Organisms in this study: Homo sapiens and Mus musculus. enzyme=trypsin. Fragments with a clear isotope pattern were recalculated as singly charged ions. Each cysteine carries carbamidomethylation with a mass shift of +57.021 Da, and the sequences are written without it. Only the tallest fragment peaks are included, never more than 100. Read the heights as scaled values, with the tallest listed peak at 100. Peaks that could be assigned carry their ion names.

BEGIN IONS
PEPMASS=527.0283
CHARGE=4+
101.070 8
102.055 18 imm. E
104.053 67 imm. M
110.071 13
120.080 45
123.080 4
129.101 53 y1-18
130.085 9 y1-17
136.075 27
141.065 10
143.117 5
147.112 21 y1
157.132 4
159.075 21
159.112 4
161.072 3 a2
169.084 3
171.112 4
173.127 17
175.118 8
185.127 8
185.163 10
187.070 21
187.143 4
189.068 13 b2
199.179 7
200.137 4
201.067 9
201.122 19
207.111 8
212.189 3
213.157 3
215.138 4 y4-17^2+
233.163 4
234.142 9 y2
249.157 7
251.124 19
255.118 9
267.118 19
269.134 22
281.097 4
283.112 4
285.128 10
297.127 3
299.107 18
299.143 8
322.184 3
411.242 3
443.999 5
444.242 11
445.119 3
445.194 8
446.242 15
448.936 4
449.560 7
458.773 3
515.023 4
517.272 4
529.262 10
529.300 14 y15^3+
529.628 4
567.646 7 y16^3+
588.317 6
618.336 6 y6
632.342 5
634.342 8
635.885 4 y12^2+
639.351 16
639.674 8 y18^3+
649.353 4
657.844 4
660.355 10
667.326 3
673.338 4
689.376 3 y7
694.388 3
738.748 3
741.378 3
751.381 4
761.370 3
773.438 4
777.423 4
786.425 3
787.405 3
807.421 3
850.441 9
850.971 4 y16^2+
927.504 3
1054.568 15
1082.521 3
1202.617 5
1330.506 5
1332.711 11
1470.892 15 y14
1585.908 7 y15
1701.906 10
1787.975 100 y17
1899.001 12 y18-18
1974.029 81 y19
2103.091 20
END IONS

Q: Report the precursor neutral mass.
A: The value is 2104.084 Da, the product of (m/z − 1.00728) and 4.

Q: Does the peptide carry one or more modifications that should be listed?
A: Modifications to report: none.

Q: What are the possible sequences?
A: MGESDDSILRLAKADGIVSK 0.99

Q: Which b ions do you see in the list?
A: b2.

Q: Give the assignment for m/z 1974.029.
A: The signal at m/z 1974.029 is annotated y19: the last 19 residues (GESDDSILRLAKADGIVSK), charge 1+.